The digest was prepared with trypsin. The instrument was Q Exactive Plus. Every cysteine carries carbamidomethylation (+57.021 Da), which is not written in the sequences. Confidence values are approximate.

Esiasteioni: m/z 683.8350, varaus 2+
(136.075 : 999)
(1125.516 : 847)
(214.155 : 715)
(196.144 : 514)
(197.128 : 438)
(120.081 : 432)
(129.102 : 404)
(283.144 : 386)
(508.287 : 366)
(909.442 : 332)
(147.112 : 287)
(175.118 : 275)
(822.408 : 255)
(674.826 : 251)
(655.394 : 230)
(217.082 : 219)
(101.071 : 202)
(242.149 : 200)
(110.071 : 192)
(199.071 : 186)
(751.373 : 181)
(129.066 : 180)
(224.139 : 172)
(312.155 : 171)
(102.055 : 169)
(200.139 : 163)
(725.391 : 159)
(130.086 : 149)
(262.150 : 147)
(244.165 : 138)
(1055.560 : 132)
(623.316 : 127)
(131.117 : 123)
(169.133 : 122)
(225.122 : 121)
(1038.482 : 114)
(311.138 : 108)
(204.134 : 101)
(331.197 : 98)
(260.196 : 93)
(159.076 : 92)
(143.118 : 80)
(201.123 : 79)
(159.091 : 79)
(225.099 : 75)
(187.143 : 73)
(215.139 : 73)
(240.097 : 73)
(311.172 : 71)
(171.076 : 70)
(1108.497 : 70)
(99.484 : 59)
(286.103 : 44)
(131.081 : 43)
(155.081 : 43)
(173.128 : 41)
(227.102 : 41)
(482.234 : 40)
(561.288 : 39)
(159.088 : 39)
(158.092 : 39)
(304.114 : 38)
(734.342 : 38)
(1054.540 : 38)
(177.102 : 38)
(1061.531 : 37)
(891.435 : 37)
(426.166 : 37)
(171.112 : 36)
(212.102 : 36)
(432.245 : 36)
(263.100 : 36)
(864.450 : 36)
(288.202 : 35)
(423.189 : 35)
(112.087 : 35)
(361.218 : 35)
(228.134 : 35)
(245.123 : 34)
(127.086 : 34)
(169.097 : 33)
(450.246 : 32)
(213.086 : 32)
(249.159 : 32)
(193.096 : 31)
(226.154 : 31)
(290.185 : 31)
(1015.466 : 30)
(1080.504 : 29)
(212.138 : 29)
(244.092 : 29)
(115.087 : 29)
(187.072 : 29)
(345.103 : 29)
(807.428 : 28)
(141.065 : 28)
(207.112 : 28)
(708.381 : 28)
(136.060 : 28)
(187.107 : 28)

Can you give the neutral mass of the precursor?
Take the m/z, subtract 1.00728, multiply what remains by 2, and you get 1365.655 Da.

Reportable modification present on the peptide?
Modifications to report: none.

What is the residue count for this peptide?
12 residues in total.

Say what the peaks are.
m/z 175.12: y1 +R
m/z 262.15: y2 +S
m/z 361.22: y3 +V
m/z 508.29: y4 +F
m/z 623.32: y5 +D
m/z 751.37: y6 +Q
m/z 822.41: y7 +A
m/z 909.44: y8 +S
m/z 1038.48: y9 +E
m/z 1125.52: y10 +S
m/z 242.15: b2 +QI
m/z 158.09: y1-NH3
m/z 245.12: y2-NH3
m/z 734.34: y6-NH3
m/z 891.44: y8-H2O
m/z 1108.50: y10-NH3
m/z 224.14: b2-H2O
m/z 225.12: b2-NH3
m/z 311.17: b3-H2O
m/z 312.16: b3-NH3
m/z 101.07: a1
m/z 214.16: a2
m/z 674.83: prec-H2O^2
m/z 131.08: int SA-CO
m/z 141.07: int SA-H2O
m/z 159.08: int SA
m/z 169.10: int VS-H2O
m/z 173.13: int IS-CO
m/z 187.11: int VS
m/z 199.07: int SE-H2O
m/z 201.12: int IS
m/z 217.08: int SE
m/z 244.09: int QD
m/z 263.10: int DF
m/z 286.10: int SES-H2O
m/z 304.11: int SES
m/z 102.06: imm(E)
m/z 112.09: imm(R-NH3)
m/z 120.08: imm(F)

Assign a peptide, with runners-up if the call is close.
  QISESAQDFVSR, probability 99%

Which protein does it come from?
Uncharacterized protein (PHATR_21006, B5Y3G3), residues 249 to 260.

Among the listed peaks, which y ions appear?
y1, y2, y3, y4, y5, y6, y7, y8, y9 and y10.